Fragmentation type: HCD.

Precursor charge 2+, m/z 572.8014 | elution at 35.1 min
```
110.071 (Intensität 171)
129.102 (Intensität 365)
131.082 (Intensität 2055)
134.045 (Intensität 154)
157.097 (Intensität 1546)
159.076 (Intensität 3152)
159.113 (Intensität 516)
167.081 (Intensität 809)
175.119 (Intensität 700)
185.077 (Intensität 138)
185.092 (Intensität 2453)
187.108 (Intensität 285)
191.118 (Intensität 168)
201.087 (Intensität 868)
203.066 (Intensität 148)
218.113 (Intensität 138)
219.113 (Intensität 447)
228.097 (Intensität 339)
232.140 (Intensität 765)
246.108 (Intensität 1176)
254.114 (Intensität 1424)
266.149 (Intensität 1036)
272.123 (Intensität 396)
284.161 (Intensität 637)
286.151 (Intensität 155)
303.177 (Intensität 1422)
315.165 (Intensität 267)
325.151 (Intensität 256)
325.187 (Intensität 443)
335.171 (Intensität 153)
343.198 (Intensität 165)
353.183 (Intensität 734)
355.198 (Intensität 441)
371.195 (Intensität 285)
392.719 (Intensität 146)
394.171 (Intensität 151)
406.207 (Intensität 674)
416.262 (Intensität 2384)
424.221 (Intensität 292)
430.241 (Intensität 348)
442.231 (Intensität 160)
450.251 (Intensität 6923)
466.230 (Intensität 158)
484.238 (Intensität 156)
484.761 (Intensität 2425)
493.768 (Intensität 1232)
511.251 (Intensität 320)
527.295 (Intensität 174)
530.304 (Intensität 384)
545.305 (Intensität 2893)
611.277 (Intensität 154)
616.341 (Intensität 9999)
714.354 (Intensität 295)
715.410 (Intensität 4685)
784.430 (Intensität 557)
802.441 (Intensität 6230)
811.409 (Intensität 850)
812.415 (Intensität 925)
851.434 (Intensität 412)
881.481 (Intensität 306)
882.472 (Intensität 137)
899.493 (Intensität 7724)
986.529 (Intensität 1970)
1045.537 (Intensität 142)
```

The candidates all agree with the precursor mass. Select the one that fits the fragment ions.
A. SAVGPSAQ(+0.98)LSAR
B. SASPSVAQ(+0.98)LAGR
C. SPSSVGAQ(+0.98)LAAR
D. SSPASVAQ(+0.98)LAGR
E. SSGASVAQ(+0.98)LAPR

Choice B (SASPSVAQ(+0.98)LAGR). The number of matched b and y ions is 6 for A, 14 for B, 3 for C, 9 for D and 1 for E.

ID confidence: 0.99
Assignments:
ion	m/z
y6	616.341
y9	899.493
y9^2	450.251
y8	802.441
y7	715.410
b2	159.076
y5	545.305
int. SP	185.092
y10-H2O^2	484.761
y4	416.262
a2	131.082
y10	986.529
int. SP-CO	157.097
int. SPS-H2O	254.114
y3	303.177
y10^2	493.768
b3	246.108
int. PSV-H2O	266.149
int. AQ(+0.98)	201.087
int. SP-H2O	167.081
y2	232.140
y1	175.119
int. PSV	284.161
y8-H2O	784.430
int. SV-CO	159.113
int. PSVA	355.198
int. SPS	272.123
b3-H2O	228.097
b6-H2O	511.251
y9-H2O	881.481
int. SV	187.108
int. SPSV	371.195
b4-H2O	325.151
int. PSVAQ(+0.98)	484.238
y3-NH3	286.151
y8-H2O^2	392.719
a3	218.113
y9-NH3	882.472